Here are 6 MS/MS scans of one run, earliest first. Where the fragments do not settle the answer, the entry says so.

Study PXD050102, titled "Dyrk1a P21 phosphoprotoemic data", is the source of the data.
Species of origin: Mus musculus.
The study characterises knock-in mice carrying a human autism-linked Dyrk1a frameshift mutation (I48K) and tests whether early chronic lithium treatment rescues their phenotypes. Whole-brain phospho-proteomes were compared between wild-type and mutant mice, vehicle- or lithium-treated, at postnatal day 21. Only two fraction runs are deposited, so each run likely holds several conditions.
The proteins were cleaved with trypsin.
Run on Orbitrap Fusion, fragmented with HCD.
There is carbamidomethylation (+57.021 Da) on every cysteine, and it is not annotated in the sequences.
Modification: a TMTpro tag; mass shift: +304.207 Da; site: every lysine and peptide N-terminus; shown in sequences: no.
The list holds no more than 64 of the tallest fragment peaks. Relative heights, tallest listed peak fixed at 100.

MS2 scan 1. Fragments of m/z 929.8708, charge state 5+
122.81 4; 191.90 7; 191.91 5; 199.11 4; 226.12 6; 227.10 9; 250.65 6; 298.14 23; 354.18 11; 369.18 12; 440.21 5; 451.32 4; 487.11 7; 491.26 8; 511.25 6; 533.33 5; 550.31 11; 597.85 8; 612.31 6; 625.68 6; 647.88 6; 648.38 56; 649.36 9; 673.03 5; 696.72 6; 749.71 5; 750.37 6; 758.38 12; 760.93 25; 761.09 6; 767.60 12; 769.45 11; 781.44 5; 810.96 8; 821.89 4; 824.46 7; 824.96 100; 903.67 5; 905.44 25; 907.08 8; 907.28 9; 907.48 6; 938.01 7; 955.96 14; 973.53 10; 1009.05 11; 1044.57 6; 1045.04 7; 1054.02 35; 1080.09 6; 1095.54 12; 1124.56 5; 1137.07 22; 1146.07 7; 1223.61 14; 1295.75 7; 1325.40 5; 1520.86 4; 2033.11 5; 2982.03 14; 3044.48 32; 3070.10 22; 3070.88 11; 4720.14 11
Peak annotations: 451.32 [y1 +K], 781.44 [y4 +SNE], 533.33 [b4++], 597.85 [b5++ +E], 1295.75 [b6 +T], 648.38 [b6++], 1520.86 [b8 +PQ], 760.93 [b8++], 824.96 [b9++ +Q], 938.01 [b11++ +PE], 973.53 [b12++ +A], 1009.05 [b13++ +A], 1044.57 [b14++ +A], 1080.09 [b15++ +A], 226.12 [int PAG], 298.14 [int PEA], 354.18 [int PQQ], 369.18 [int PEAA], 440.21 [int PEAAA], 511.25 [int PEAAAA]
Candidates: {"KAQEETPQQPEAAAAVTT(+79.97)PVTPAGHSHPETNSNEK": "speculative, 25%", "KAQEETPQQPEAAAAVTTPVTPAGHS(+79.97)HPETNSNEK": "speculative, 25%", "KAQEETPQQPEAAAAVTTPVT(+79.97)PAGHSHPETNSNEK": "speculative, 20%", "KAQEETPQQPEAAAAVTTPVTPAGHSHPET(+79.97)NSNEK": "speculative, 10%"}
The fragments leave the site open.

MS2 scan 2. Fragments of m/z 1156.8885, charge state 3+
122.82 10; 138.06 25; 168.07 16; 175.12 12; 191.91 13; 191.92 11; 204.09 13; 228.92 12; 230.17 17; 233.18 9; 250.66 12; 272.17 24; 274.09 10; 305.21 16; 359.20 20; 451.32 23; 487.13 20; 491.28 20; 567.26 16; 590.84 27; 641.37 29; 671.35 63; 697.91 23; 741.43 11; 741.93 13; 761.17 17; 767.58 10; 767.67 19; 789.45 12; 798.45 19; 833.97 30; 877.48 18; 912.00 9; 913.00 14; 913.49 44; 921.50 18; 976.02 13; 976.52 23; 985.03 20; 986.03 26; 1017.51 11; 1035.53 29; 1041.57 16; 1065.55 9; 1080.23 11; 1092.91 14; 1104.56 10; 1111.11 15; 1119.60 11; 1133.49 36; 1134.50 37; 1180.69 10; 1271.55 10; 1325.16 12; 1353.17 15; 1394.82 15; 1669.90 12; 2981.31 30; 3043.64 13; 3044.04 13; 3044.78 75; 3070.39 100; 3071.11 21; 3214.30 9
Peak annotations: 175.12 [y1 +R], 272.17 [y2 +P], 359.20 [y3 +S], 671.35 [y6 +PQS], 1133.49 [y10], 567.26 [y10++], 1180.69 [b5], 590.84 [b5++], 641.37 [b6++ +T], 1394.82 [b7 +I], 697.91 [b7++], 741.43 [b8++ +S], 798.45 [b9++ +N], 833.97 [b10++ +A], 877.48 [b11++ +S], 985.03 [b13++ +SQ], 1041.57 [b14++ +L], 1035.53 [y10-H3PO4], 789.45 [b9-H2O++], 912.00 [b12-H2O++], 976.02 [b13-H2O++], 976.52 [b13-NH3++], 1119.60 [b16-H3PO4++], 305.21 [intact tag], 741.93 [b8++ 13C], 1134.50 [y10 13C]
Candidates: {"KQAEDTISNASSQLSS(+79.97)PPTS(+79.97)PQSSPR": "good, 85%", "KQAEDTISNASSQLSS(+79.97)PPT(+79.97)SPQSSPR": "speculative, 10%"}
The fragments leave the site open.

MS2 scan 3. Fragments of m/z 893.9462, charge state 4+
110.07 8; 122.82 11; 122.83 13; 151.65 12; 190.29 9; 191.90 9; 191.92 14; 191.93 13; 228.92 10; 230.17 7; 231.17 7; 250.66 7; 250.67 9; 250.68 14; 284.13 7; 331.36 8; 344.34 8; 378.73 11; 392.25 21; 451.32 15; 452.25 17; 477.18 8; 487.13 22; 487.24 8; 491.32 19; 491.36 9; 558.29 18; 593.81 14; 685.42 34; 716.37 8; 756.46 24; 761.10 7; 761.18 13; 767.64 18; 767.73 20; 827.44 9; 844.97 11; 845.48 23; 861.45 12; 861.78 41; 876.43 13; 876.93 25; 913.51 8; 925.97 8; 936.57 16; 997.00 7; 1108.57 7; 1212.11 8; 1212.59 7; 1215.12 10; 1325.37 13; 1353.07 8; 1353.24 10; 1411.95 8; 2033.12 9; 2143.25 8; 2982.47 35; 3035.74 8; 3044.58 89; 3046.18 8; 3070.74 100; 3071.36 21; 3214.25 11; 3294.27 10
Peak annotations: 451.32 [y1 +K], 936.57 [y6], 876.43 [y13++], 925.97 [y14++ +V], 997.00 [y16++ +AA], 392.25 [b1 +S], 685.42 [b4 +PPV], 756.46 [b5 +A], 827.44 [y13-H3PO4++], 110.07 [immonium H], 876.93 [y13++ 13C]
Candidates: {"SPPVAM(+15.99)ETASTGMAAVPDALDHS(+79.97)PSSTLK": "good, 85%"}

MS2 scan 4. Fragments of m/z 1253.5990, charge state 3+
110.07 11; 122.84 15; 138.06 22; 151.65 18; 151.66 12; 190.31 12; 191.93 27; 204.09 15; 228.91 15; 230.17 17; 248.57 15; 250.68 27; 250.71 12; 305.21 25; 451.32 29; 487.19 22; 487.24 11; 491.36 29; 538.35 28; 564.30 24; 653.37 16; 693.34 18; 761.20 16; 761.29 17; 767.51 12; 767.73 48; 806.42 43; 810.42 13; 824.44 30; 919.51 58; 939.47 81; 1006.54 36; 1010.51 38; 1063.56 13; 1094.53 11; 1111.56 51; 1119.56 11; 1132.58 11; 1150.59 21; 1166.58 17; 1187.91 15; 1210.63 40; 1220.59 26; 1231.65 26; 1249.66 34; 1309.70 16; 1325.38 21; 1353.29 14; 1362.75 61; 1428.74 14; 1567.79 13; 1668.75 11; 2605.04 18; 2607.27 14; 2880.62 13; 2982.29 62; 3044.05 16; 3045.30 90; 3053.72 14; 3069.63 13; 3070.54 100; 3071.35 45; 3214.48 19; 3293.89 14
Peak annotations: 451.32 [y1 +K], 538.35 [y2 +S], 653.37 [y3 +D], 824.44 [y5 +GN], 564.30 [b3 +GSD], 693.34 [b4 +E], 806.42 [b5 +L], 919.51 [b6 +L], 1006.54 [b7 +S], 1063.56 [b8 +G], 1150.59 [b9 +S], 1249.66 [b10 +V], 1362.75 [b11 +L], 1132.58 [b9-H2O], 1231.65 [b10-H2O], 305.21 [intact tag]
Candidates: {"GSDELLSGSVLSSPNSNM(+15.99)SGMVVT(+79.97)ANGNDSK": "speculative, 35%", "GSDELLSGSVLSS(+79.97)PNSNM(+15.99)SGMVVTANGNDSK": "speculative, 35%", "GSDELLSGSVLSSPNSNM(+15.99)S(+79.97)GMVVTANGNDSK": "speculative, 10%", "GSDELLSGSVLSSPNS(+79.97)NM(+15.99)SGMVVTANGNDSK": "speculative, 5%"}
The fragments leave the site open.

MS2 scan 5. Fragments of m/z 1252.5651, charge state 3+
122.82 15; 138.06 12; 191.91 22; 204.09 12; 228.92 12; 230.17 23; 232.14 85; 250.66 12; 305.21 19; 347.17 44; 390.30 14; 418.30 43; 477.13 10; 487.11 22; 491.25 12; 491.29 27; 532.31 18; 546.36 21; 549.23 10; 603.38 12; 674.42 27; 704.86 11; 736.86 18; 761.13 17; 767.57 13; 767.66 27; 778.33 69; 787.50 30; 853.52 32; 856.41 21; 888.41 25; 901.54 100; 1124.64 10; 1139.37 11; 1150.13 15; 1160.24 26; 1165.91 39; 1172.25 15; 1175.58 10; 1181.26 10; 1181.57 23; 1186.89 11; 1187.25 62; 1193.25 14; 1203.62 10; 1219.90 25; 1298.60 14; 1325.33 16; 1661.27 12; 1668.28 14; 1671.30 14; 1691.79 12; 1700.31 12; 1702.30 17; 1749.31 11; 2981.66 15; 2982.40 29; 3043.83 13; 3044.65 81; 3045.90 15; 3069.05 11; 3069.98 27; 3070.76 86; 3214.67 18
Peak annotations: 232.14 [y2 +GR], 347.17 [y3 +D], 549.23 [y5 +SD], 778.33 [y8 +GTA], 736.86 [y11++ +KM(+15.99)D], 888.41 [y14++ +TSD], 418.30 [b1 +L], 546.36 [b3 +GA], 603.38 [b4 +G], 674.42 [b5 +A], 787.50 [b6 +L], 901.54 [b7 +N], 856.41 [y14-CH4SO++], 1124.64 [b10-H3PO4], 390.30 [a1], 1219.90 [p-H3PO4+++], 305.21 [intact tag]
Candidates: {"LGAGALNPGS(+79.97)YAS(+79.97)LEDTSDKM(+15.99)DGTASDDGR": "tentative, 50%", "LGAGALNPGS(+79.97)Y(+79.97)ASLEDTSDKM(+15.99)DGTASDDGR": "speculative, 20%", "LGAGALNPGSY(+79.97)AS(+79.97)LEDTSDKM(+15.99)DGTASDDGR": "speculative, 10%"}
The fragments leave the site open.

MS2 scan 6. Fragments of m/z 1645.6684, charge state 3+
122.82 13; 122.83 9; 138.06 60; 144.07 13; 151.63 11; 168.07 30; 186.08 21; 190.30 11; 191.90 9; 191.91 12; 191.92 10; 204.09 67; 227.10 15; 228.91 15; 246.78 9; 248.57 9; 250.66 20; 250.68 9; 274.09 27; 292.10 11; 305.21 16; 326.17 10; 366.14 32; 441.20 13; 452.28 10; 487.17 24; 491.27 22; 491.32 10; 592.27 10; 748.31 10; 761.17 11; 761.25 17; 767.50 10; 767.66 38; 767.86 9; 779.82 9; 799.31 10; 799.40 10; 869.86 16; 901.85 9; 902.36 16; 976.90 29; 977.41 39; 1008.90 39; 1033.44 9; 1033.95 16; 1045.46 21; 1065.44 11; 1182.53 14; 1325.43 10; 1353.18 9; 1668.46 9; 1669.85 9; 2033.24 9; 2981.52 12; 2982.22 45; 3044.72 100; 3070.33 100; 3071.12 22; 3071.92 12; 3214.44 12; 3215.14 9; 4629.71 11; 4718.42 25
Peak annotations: 452.28 [b1 +F], 799.40 [b4 +SEM], 1045.46 [b6 +MD], 1182.53 [b7 +H], 779.82 [b11++], 901.85 [b13++ +ED], 1008.90 [b15++ +VD], 1065.44 [b16++ +L], 305.21 [intact tag], 902.36 [b13++ 13C]
Candidates: {"FSEMMDHM(+15.99)GGDEDVDLPEVDGADDDSQDS(+79.97)DDEKMPDLE": "speculative, 35%", "FSEMMDHM(+15.99)GGDEDVDLPEVDGADDDS(+79.97)QDSDDEKMPDLE": "speculative, 25%"}
The fragments leave the site open.